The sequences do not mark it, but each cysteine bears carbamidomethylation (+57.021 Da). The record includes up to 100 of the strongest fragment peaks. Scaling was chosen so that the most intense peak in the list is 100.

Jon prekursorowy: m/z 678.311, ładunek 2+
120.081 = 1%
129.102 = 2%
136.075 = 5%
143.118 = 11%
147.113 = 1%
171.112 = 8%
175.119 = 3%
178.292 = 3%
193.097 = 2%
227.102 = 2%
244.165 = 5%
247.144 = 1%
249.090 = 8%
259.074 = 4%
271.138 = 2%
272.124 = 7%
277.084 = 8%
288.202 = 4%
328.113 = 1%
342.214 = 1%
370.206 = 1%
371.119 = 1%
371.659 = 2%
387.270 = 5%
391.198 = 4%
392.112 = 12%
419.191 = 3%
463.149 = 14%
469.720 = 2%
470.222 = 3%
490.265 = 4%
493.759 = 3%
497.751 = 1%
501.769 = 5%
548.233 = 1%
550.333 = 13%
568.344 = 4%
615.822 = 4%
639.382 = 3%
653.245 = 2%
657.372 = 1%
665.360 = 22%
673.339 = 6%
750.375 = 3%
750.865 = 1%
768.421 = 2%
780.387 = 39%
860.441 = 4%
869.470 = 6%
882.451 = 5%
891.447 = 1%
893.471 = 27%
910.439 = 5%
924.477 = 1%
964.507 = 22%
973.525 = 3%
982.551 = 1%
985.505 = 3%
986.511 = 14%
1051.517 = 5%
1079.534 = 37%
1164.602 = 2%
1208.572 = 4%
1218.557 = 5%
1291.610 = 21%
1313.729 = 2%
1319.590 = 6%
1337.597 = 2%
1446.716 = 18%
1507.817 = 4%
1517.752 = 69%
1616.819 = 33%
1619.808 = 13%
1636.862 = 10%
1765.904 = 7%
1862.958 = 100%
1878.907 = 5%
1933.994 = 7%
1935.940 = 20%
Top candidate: M(ox)EDALDN(deam)YVIR
ID confidence: 0.99
PTMs: oxidation on M1 and deamidation on N7
Monoisotopic mass: 1354.6075 Da
Intensity explained: 32%
Source protein: Propionyl-CoA carboxylase alpha chain, mitochondrial (Pcca, Q91ZA3)
Protein positions: 462-472
Species: Mus musculus
Order not shown by the fragments: none
Peak annotations: 780.387 [y6] | 1079.534 [y9] | 893.471 [y7] | 665.360 [y5] | 964.507 [y8] | 463.149 [b4] | 550.333 [y4] | 392.112 [b3] | 277.084 [b2] | 249.090 [a2] | 387.270 [y3] | 136.075 [imm. Y] | 1208.572 [y10] | 288.202 [y2] | 259.074 [b2-H2O] | 175.119 [y1] | 328.113 [b3-CH4SO]

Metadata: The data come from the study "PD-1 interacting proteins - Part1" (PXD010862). Species: Mus musculus. Conditions of this sample: material: CD4+ effector T cells; extract: Strep-Tactin affinity purification of PD-1 complexes. The peptides result from digestion with trypsin. Note that the instrument was Orbitrap Fusion Lumos. The software merged each recognised isotope cluster into one peak at charge 1.